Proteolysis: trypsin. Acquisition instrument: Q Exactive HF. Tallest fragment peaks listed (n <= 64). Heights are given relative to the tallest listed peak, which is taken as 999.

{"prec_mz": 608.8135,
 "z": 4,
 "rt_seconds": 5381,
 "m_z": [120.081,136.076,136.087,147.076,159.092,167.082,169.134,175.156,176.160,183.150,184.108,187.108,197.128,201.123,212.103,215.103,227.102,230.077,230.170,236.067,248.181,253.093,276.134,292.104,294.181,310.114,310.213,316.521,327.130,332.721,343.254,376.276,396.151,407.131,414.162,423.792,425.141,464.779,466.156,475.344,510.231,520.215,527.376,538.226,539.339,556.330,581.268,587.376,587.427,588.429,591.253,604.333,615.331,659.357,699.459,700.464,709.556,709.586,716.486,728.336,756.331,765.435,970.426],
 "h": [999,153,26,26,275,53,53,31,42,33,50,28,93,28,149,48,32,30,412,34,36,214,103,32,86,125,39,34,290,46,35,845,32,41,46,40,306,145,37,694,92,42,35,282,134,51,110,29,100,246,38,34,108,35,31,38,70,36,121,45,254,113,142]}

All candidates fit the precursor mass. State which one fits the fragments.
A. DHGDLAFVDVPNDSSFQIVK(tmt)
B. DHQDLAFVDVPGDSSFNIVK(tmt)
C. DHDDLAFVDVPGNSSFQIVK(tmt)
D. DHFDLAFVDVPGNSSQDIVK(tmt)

Candidate A: DHGDLAFVDVPNDSSFQIVK(tmt).

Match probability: 99%
Matched peaks:
| m/z | ion |
|---|---|
| 120.081 | imm F |
| 169.134 | int. VP-CO |
| 184.108 | int. PN-CO |
| 187.108 | int. VD-CO |
| 197.128 | int. VP |
| 212.103 | int. PN |
| 215.103 | int. VD |
| 230.077 | int. ND |
| 230.170 | cleaved tag |
| 253.093 | b2 |
| 276.134 | int. FQ |
| 292.104 | b3-H2O |
| 310.114 | b3 |
| 327.130 | int. PND |
| 376.276 | y1 |
| 407.131 | b4-H2O |
| 414.162 | int. PNDS |
| 425.141 | b4 |
| 475.344 | y2 |
| 510.231 | a5 |
| 520.215 | b5-H2O |
| 538.226 | b5 |
| 588.429 | y3 |
| 591.253 | b6-H2O |
| 699.459 | y4-NH3 |
| 716.486 | y4 |
| 728.336 | a7 |
| 756.331 | b7 |
| 970.426 | b9 |